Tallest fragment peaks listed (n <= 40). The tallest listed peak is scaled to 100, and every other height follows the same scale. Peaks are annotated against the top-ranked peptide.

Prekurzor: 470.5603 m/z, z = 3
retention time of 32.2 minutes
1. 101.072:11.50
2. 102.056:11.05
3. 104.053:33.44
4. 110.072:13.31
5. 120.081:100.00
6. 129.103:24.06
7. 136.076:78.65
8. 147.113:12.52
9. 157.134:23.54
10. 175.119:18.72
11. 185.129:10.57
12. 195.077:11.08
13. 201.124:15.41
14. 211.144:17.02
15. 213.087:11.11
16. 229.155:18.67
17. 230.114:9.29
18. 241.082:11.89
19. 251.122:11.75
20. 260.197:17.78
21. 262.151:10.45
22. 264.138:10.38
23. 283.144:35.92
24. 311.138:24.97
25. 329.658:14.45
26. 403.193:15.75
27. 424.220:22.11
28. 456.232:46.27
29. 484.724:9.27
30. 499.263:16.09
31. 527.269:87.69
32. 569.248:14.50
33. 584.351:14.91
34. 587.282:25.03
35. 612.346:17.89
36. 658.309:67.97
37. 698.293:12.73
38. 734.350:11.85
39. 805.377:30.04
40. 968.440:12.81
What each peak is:
y(1) +R 175.12
y(2) +S 262.15
y(4) +GH 456.23
y(5) +A 527.27
y(5)(2+) 264.14
y(6) +M 658.31
y(6)(2+) 329.66
y(7) +F 805.38
y(7)(2+) 403.19
y(8) +Y 968.44
y(8)(2+) 484.72
b(2)-NH3 241.08
b(3)-H2O 311.14
b(4)-H2O 424.22
b(5)-H2O 587.28
b(6)-H2O 734.35
a(1) 101.07
a(2) 230.11
int AI-CO 157.13
int AI 185.13
imm. E 102.06
imm. M 104.05
imm. H 110.07
imm. F 120.08
imm. Y 136.08
Best match: QEAIYFMAGHSR (very high)
Modified residues: none | Formula: C62H92N18O18S | Precursor mass error: +2.3 ppm | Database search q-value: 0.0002 | Protein match: Endoplasmin-like (LOC116304863, A0A6P8IX34)

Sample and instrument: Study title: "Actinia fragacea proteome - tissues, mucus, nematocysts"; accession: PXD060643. This one is from Actinia fragacea. Proteome survey of the sea anemone Actinia fragacea, comparing the venomous nematocyst extract with four tissues (acrorhagi, tentacles, mesenteric filaments, column) and mucus secretion. Nematocysts were isolated from pooled tentacles of specimen batches, and tissues and mucus were dissected from three specimens, to catalogue toxins, antimicrobial peptides and other bioactive proteins. Sample conditions: extract: SDT buffer protein extract, trypsin digest. Protease for the digest: trypsin. The mass spectrometer used was Q Exactive HF, with HCD as the fragmentation method.